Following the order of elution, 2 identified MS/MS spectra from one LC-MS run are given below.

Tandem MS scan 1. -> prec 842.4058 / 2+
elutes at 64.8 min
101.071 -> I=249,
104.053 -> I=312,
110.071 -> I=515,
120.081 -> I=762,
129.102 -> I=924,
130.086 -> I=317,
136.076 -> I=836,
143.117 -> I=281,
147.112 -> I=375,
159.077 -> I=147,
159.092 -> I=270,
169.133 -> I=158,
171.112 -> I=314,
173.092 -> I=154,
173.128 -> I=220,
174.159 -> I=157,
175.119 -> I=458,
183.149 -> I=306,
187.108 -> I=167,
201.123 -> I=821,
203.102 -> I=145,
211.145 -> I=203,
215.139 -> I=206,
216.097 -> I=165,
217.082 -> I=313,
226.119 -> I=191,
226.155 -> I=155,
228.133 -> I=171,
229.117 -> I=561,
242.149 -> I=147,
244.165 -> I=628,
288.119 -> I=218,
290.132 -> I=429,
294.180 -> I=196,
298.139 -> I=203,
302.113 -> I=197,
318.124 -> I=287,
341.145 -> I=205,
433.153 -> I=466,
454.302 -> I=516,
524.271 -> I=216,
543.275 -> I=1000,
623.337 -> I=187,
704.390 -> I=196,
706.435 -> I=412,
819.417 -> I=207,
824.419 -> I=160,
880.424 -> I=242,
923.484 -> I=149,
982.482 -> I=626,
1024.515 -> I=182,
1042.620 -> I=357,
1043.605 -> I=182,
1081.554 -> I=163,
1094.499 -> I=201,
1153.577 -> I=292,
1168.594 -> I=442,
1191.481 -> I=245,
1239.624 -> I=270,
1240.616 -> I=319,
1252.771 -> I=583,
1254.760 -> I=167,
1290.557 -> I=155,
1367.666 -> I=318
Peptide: DLSEASVYDSYPLPK
Chance of being right: 0.90
Theoretical neutral mass: 1682.8039 Da | Neutral mass: 1682.797 Da | Order not shown by the fragments: D1-L2, S3-E4, S10-Y11, P12-L13
Fragment matches:
y1: 147.112
y2: 244.165
y4: 454.302
y6: 704.390
y7: 819.417
y8: 982.482
y9: 1081.554
y10: 1168.594
y11: 1239.624
b2: 229.117
y1-H2O: 129.102
y1-NH3: 130.086
y2-H2O: 226.155
b3-H2O: 298.139
a2: 201.123
int(SEA): 288.119
Imm-Y: 136.076

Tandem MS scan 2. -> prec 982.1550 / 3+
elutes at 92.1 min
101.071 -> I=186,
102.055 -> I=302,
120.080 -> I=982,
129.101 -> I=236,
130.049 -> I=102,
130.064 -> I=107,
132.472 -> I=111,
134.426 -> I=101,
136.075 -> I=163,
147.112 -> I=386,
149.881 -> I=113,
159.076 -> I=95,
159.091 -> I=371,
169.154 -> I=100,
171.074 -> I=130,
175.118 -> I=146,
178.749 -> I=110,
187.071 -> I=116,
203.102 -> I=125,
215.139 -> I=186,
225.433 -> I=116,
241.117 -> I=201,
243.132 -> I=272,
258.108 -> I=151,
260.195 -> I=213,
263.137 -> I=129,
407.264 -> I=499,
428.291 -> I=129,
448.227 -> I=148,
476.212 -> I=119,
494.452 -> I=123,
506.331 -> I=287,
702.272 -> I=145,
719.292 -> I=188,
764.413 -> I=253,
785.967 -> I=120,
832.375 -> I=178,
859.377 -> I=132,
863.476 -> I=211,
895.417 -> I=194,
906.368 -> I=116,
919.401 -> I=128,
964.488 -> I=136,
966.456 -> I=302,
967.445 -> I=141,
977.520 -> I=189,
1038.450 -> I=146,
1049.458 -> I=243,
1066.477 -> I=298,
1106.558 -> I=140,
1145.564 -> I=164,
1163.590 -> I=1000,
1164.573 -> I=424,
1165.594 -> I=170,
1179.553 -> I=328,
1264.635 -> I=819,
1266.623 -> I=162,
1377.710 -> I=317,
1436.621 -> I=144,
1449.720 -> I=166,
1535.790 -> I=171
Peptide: FAQENELSFLETSALTGENVEEVFLK
Chance of being right: 0.99
Theoretical neutral mass: 2943.4389 Da | Neutral mass: 2943.443 Da | Order not shown by the fragments: F1-E4, N5-E6, E11-T12, S13-A14
Fragment matches:
y1: 147.112
y2: 260.195
y3: 407.264
y4: 506.331
y6: 764.413
y7: 863.476
y8: 977.520
y9: 1106.558
y10: 1163.590
y11: 1264.635
y12: 1377.710
y14: 1535.790
b4: 476.212
b6: 719.292
b7: 832.375
b8: 919.401
b9: 1066.477
b10: 1179.553
y1-H2O: 129.101
y10-H2O: 1145.564
b6-NH3: 702.272
b9-NH3: 1049.458
int(SA): 159.076
int(GE): 187.071
int(LT): 215.139
int(EL): 243.132
int(QE): 258.108
Imm-Q: 101.071
Imm-E: 102.055
Imm-F: 120.080

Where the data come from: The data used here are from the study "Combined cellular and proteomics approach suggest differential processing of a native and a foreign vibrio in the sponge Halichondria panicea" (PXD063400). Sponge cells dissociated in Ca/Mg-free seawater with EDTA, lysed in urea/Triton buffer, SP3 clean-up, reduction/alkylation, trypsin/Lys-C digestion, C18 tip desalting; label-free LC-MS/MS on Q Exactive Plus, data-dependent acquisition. Conditions of this sample: organism: Halichondria panicea; material: dissociated sponge cells. The proteins underwent trypsin digestion. Fragmentation by HCD; spectra measured on Q Exactive Plus.